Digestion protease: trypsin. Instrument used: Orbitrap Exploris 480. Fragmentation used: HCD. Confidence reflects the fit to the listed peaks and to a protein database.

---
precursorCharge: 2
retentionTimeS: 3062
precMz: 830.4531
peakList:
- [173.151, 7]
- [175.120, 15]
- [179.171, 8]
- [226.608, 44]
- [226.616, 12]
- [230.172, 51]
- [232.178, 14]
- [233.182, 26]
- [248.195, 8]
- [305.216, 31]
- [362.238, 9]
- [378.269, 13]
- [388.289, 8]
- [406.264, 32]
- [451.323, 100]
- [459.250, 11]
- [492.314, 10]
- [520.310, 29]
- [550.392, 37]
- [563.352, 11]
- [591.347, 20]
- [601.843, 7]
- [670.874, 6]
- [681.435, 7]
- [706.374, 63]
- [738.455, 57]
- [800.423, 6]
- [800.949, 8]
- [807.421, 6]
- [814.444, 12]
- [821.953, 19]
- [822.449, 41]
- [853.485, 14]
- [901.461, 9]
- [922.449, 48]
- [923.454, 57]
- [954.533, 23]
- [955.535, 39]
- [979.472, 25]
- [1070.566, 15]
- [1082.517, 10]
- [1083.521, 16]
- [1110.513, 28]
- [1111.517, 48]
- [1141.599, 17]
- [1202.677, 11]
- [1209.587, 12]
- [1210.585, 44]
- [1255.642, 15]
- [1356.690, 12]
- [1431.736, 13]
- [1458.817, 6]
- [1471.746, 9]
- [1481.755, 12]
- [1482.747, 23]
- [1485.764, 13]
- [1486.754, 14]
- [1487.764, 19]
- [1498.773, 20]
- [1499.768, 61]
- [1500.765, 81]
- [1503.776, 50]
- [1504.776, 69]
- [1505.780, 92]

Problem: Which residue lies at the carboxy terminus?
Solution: K, lysine.

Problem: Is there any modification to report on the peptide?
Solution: Yes, it carries a TMTpro tag on the N-terminus and a TMTpro tag on K10.

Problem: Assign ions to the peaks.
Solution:
y1 +K[TMTpro]: 451.323
y2 +V: 550.392
y3 +M: 681.435
y4 +G: 738.455
y5 +D: 853.485
y6 +T: 954.533
b1 +[TMTpro]-T: 406.264
b2 +N: 520.310
b3 +A: 591.347
b4 +D: 706.374
b5 +T: 807.421
b6 +D: 922.449
b7 +G: 979.472
b8 +M: 1110.513
b9 +V: 1209.587
a1: 378.269
a2: 492.314
a3: 563.352
a8: 1082.517
whole tag: 305.216

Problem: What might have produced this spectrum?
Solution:
  [TMTpro]-TNADTDGMVK[TMTpro] | 99%